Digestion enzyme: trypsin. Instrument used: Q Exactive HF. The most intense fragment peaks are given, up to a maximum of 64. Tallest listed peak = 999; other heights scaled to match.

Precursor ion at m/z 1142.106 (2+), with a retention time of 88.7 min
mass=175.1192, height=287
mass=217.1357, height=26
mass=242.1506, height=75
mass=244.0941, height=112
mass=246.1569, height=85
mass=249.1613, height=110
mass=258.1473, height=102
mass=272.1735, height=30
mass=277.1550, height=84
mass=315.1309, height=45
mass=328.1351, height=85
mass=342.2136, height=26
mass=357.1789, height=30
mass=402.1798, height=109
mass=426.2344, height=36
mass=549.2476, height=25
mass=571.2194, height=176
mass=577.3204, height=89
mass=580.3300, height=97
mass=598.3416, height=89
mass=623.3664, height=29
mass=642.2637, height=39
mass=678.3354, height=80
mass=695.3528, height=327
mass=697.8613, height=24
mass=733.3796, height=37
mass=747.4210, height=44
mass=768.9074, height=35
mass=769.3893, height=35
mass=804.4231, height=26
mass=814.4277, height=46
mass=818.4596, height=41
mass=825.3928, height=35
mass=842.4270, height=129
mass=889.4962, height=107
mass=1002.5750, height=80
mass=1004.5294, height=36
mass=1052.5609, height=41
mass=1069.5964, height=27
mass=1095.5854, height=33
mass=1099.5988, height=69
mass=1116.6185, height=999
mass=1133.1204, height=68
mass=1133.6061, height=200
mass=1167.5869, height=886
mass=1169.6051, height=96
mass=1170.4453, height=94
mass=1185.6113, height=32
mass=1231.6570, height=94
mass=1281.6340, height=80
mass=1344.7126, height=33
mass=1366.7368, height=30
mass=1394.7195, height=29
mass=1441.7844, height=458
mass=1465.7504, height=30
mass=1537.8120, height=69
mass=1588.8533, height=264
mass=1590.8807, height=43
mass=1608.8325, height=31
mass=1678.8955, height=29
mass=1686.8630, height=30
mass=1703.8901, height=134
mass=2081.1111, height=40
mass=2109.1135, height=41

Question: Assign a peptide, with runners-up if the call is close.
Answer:
1. FVYREFPLDNLAAAVSMLAR, probability 99%

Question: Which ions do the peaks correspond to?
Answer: y1 = 175.1192; y2 = 246.1569; y5 = 577.3204; y7 = 747.4210; y8 = 818.4596; y9 = 889.4962; y10 = 1002.5750; y11 = 1116.6185; y12 = 1231.6570; y14 = 1441.7844; y15 = 1588.8533; b5 = 695.3528; b6 = 842.4270; b8 = 1052.5609; b9 = 1167.5869; b10 = 1281.6340; b11 = 1394.7195; b11²⁺ = 697.8613; b12 = 1465.7504; b12²⁺ = 733.3796; b13²⁺ = 768.9074; b14²⁺ = 804.4231; b19 = 2109.1135; y3-NH3 = 342.2136; y11-NH3 = 1099.5988; b5-NH3 = 678.3354; b6-NH3 = 825.3928; a6 = 814.4277; parent-NH3²⁺ = 1133.6061; int. AAV = 242.1506; int. AVS = 258.1473